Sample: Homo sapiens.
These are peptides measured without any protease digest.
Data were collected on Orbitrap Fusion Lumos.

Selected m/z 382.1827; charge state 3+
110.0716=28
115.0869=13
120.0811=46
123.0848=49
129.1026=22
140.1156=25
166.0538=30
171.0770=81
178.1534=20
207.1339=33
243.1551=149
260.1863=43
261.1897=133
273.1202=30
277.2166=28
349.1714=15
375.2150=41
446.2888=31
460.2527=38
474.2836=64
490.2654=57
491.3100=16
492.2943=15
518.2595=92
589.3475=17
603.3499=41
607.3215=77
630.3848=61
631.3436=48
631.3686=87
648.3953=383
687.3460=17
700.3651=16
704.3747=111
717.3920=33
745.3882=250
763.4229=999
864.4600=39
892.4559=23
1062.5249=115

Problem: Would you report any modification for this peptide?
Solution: Yes. To report: oxidation on M9.

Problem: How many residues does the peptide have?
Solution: The peptide has 9 residues.

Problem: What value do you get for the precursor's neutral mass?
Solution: 1143.526 Da [(m/z − 1.00728) × 3].

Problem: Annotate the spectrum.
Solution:
745.39 b6
518.26 b4
490.27 a4
631.34 b5
120.08 immonium F
603.35 a5
864.46 a7
717.39 a6
166.05 y1
110.07 immonium H
892.46 b7

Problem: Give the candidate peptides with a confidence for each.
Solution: HRSHLNFSM(ox)
ID confidence: high
Other possibilities: nothing close

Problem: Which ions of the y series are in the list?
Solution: y1.